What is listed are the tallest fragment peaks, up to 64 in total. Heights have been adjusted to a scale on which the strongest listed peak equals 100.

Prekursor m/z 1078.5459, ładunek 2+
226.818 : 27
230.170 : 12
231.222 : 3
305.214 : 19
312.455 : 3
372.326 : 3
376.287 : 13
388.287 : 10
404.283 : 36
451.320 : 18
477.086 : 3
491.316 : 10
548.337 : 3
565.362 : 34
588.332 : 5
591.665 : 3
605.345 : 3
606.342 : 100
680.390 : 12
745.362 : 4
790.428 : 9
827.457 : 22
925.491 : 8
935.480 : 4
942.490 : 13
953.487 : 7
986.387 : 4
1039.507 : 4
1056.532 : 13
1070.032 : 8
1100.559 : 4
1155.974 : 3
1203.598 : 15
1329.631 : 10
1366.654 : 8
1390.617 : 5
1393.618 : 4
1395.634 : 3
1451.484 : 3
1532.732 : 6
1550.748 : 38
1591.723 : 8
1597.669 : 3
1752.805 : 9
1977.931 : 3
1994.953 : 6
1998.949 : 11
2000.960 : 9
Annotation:
305.214 → whole tag
376.287 → a(1)
404.283 → b(1)
451.320 → y(1)
491.316 → b(2)
548.337 → y(2)-NH3
565.362 → y(2)
588.332 → b(3)-H2O
606.342 → b(3)
680.390 → y(3)
790.428 → b(5)
827.457 → y(4)
925.491 → a(6)
935.480 → b(6)-H2O
942.490 → y(5)
953.487 → b(6)
1039.507 → y(6)-NH3
1056.532 → y(6)
1070.032 → parent-NH3++
1100.559 → b(7)
1203.598 → y(7)
1329.631 → b(9)
1366.654 → y(8)
1532.732 → y(10)-H2O
1550.748 → y(10)
1591.723 → b(11)
1752.805 → y(12)
Sequences that fit:
#1 [+304.2071]-VSDPSYFNDFDNK[+304.2071]	0.99
Modified residues: a TMTpro tag on the N-terminus and a TMTpro tag on K13 | Elemental formula: C85[13C]14H144N18[15N]4O31 | Share of listed intensity explained: 78% | Cleavages seen: 11 of 12 | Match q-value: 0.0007 | Precursor neutral mass: 2155.077 Da

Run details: Proteolytic enzyme: trypsin. Note that the instrument was Orbitrap Fusion Lumos.